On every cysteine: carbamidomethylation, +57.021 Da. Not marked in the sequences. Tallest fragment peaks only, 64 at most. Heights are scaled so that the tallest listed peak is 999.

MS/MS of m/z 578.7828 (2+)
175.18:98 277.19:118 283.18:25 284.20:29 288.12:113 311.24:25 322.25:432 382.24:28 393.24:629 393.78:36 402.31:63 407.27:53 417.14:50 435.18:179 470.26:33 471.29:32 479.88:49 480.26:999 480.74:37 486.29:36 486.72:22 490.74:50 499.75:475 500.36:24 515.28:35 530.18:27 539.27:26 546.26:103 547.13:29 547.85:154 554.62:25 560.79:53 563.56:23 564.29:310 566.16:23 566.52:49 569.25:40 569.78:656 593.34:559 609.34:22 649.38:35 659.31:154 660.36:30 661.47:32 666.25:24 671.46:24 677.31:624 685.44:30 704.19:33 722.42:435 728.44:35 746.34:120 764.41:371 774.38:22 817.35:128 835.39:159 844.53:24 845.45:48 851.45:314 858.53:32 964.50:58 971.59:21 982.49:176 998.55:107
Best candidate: GTFEEISAFR (confident)
Monoisotopic mass: 1155.5560 Da; Mass error: -4.3 ppm; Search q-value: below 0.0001; Protein's organism: Prymnesium parvum; Order not fixed by the main ion series: G1-T2
Fragment annotation: y4 = 480.26 | prec-18(2+) = 569.78 | y3 = 393.24 | b6 = 677.31 | y5 = 593.34 | y8(2+) = 499.75 | y6 = 722.42 | y2 = 322.25 | b7 = 764.41 | y7 = 851.45 | b5 = 564.29 | b4 = 435.18 | b9 = 982.49 | b8 = 835.39 | b6-18 = 659.31 | b8-18 = 817.35 | b7-18 = 746.34 | b3-18 = 288.12 | y8 = 998.55 | b5-18 = 546.26 | y1 = 175.18 | b9-18 = 964.50 | a4 = 407.27 | a6 = 649.38 | b6-18 iso1 = 660.36 | b5-18 iso1 = 547.13

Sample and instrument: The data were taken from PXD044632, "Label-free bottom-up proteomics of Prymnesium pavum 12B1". Source organism: Prymnesium parvum. Protease used: trypsin. Instrument and fragmentation method: Orbitrap Fusion, CID. MS2 resolution: low (0.5 m/z tolerance).